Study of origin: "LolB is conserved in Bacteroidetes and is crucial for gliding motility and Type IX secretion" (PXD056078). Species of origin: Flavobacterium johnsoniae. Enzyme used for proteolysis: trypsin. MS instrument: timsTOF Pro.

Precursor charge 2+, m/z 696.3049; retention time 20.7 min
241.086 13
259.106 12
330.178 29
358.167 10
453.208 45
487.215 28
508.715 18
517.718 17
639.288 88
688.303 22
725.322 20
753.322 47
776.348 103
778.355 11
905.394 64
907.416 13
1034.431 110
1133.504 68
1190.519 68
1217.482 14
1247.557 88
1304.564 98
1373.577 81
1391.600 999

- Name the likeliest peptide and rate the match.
  SGGGVEEHWYDR [0.99]

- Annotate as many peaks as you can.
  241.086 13 ?
259.106 12 b4
330.178 29 a5
358.167 10 b5
453.208 45 y3
487.215 28 b6
508.715 18 y7-H2O^2
517.718 17 y7^2
639.288 88 y4
688.303 22 ?
725.322 20 a8
753.322 47 b8
776.348 103 y5
778.355 11 ?
905.394 64 y6
907.416 13 ?
1034.431 110 y7
1133.504 68 y8
1190.519 68 y9
1217.482 14 b11
1247.557 88 y10
1304.564 98 y11
1373.577 81 ?
1391.600 999 precursor

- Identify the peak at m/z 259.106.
  For m/z 259.106, the assignment is b4: the first 4 residues (SGGG), charge 1+.

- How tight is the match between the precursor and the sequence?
  The expected m/z is 696.3024, making the error +3.6 ppm.

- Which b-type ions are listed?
  b4, b5, b6, b8 and b11.